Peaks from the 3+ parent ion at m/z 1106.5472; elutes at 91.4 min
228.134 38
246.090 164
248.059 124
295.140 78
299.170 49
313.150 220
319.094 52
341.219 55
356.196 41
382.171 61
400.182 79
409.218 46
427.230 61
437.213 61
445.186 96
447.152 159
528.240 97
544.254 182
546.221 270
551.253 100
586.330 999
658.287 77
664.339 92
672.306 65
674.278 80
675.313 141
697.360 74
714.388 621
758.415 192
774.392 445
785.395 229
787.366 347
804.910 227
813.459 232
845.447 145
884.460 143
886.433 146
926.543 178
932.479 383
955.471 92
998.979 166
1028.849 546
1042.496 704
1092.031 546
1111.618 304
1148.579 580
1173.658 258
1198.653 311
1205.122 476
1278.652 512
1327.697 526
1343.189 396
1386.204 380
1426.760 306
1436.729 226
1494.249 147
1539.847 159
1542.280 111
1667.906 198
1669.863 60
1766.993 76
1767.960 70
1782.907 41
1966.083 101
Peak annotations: 675.31 [y(6)+], 774.39 [y(7)+], 804.91 [y(14)++], 955.47 [y(16)++], 998.98 [y(17)++], 1042.50 [y(18)++], 1092.03 [y(19)++], 1148.58 [y(20)++], 1205.12 [y(21)++], 1278.65 [y(22)++], 1386.20 [y(24)++], 1436.73 [y(25)++], 1542.28 [y(27)++], 658.29 [y(6)-NH3+], 295.14 [PNT-H2O internal], 313.15 [PNT internal], 400.18 [SPNT internal], 528.24 [PNTSQ internal]
Match: FSPNTSQFLLVSSWDTSVRLYDVPANSMR, probable, 90%
Modifications: none
Chemical formula: C148H225N39O46S
Theoretical neutral mass: 3316.6187 Da
Precursor error: +0.3 ppm
Share of listed intensity explained: 36%
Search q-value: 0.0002
Organism: Mus musculus
Neutral mass: 3316.620 Da

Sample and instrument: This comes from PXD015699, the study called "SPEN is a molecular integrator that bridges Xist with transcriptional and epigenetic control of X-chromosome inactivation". Sample: Mus musculus. Conditions of this sample: material: nuclear extract; extract: GFP-trap immunoprecipitate. Proteolytic enzyme: trypsin. These are HCD spectra acquired on Q Exactive HF-X.